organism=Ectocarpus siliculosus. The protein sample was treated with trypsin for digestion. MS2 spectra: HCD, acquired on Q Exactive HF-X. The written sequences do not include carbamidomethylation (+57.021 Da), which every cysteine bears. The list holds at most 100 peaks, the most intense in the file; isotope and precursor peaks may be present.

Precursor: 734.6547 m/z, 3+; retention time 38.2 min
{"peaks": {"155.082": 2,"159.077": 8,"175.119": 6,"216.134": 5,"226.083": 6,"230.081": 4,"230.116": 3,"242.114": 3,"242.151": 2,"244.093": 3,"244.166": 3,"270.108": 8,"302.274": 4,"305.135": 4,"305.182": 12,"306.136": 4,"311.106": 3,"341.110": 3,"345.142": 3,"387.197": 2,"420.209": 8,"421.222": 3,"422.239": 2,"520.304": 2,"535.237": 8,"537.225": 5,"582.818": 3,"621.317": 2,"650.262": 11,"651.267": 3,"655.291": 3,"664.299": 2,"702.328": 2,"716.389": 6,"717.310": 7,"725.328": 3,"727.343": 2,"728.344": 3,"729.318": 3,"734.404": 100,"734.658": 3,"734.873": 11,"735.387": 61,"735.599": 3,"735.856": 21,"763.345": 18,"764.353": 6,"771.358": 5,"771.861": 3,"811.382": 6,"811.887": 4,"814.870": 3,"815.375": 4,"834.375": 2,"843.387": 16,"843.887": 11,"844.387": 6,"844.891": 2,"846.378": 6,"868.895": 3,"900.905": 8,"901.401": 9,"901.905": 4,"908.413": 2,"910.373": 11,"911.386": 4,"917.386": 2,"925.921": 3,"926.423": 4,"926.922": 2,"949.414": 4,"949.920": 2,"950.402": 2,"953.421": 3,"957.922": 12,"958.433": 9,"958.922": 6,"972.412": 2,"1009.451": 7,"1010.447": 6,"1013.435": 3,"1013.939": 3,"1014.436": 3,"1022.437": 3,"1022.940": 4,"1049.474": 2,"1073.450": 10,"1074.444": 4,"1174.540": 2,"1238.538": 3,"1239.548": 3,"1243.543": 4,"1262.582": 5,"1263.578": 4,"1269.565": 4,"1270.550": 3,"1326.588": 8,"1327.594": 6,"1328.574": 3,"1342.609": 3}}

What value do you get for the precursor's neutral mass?
The expression (m/z − 1.00728) × 3 evaluates to 2200.942 Da.

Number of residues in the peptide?
It contains 21 residues.

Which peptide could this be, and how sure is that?
GTENDGSSKGPVYM[Oxidation]LDDDGTK [99%]

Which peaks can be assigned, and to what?
305.182	y3+
420.209	y4+
535.237	y5+
650.262	y6+
763.345	y7+
910.373	y8+
1073.450	y9+
537.225	y9++
1269.565	y11+
1326.588	y12+
771.358	y14++
814.870	y15++
843.387	y16++
900.905	y17++
957.922	y18++
1022.437	y19++
159.077	b2+
834.375	b16++
846.378	y8-CH4SO+
1009.451	y9-CH4SO+
1262.582	y12-CH4SO+
655.291	y12-NH3++
925.921	y18-CH4SO++
949.414	y18-NH3++
270.108	b3-H2O+
1013.435	b11-NH3+
734.658	parent+++
155.082	internal-GP
216.134	internal-SK
226.083	internal-EN-H2O
244.093	internal-EN
311.106	internal-YM[Oxidation]
345.142	internal-TEN
651.267	y6+ isotope
764.353	y7+ isotope
771.861	y14++ isotope
815.375	y15++ isotope
843.887	y16++ isotope
844.387	y16++ 2nd isotope
844.891	y16++ 3rd isotope
901.401	y17++ isotope
901.905	y17++ 2nd isotope
926.423	y18-CH4SO++ isotope
926.922	y18-CH4SO++ 2nd isotope
949.920	y18-NH3++ isotope
1010.447	y9-CH4SO+ isotope
1014.436	b11-NH3+ isotope
1022.940	y19++ isotope
1074.444	y9+ isotope
1263.578	y12-CH4SO+ isotope
1327.594	y12+ isotope

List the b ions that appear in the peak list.
b2 and b16.